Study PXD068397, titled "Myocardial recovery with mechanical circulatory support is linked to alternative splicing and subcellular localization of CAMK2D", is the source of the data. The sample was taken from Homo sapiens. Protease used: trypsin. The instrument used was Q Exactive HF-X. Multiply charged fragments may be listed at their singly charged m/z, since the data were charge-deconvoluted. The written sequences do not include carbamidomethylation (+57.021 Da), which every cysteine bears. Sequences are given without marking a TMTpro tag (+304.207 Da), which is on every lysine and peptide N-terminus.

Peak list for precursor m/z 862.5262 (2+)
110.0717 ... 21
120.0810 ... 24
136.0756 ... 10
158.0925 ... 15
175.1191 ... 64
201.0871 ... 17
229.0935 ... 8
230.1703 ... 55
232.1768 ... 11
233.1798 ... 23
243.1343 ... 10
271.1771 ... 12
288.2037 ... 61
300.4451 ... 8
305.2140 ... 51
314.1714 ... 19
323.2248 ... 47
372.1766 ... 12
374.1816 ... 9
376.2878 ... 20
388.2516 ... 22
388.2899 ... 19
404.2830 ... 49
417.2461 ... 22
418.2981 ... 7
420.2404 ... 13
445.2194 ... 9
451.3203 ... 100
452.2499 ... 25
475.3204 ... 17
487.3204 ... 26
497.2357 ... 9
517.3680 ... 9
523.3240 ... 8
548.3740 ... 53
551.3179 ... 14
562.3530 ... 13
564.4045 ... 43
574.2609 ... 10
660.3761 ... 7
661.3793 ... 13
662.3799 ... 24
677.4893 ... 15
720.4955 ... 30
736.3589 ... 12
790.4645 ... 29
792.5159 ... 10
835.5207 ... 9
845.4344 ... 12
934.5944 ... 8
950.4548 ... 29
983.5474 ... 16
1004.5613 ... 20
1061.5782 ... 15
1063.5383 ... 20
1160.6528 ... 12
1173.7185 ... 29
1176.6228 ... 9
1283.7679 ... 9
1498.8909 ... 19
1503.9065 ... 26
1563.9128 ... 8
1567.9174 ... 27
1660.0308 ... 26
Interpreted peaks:
y1 +K 451.3203
y2 +I 564.4045
y4 +GV 720.4955
y5 +D 835.5207
y6 +V 934.5944
b1 +V 404.2830
b2 +A 475.3204
b3 +S 562.3530
b5 +LD 790.4645
b7 +VD 1004.5613
b8 +G 1061.5782
b9 +V 1160.6528
a1 376.2878
whole tag 305.2140
Leading candidate: VASLDVDGVIK (very strong)
Molecular formula: C65[13C]14H136N14[15N]4O23
Calculated mass: 1723.0377 Da
Precursor error: +0.1 ppm
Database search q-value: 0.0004
Order taken from the database: L4-D5